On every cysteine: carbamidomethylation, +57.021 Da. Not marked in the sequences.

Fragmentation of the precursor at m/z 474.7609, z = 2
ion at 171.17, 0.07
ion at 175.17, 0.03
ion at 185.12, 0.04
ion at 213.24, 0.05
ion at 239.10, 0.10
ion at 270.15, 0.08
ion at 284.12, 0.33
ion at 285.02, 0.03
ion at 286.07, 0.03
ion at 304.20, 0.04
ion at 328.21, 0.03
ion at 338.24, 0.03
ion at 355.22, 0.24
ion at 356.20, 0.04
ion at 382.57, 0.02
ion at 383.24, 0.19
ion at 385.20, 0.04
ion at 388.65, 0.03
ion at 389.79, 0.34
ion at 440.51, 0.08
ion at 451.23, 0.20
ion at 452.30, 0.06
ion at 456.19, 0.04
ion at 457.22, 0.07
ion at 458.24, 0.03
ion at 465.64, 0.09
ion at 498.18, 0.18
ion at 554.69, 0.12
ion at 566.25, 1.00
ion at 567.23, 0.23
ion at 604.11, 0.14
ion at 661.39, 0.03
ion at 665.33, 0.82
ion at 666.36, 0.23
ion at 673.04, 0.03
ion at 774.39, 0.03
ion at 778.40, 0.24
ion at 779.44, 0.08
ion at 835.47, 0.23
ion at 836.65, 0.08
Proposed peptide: VSPVS(+27.99)YLR
Confidence in the match: likely, 80%
Precursor neutral mass: 947.507 Da
Fragment assignments: 175.17 [y1] | 270.15 [y2-H2O] | 284.12 [b3] | 355.22 [a4] | 383.24 [b4] | 451.23 [y3] | 452.30 [y3 13C] | 465.64 [p-H2O^2] | 498.18 [b5] | 566.25 [y4] | 567.23 [y4 13C] | 661.39 [b6] | 665.33 [y5] | 666.36 [y5 13C] | 774.39 [b7]

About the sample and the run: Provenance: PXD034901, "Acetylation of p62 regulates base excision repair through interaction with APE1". The sample was taken from Homo sapiens. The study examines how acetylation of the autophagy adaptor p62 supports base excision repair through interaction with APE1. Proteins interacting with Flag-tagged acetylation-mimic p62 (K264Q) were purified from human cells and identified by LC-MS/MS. Experimental condition: material: cells; genotype: Flag-p62 K264Q (acetylation-mimic) expression; treatment: pull-down bait Flag-p62-K264Q; extract: Flag-M2 affinity purification. Cleavage enzyme: trypsin. Data were collected with CID fragmentation on LTQ Orbitrap Elite. MS2 resolution: low (0.5 m/z tolerance).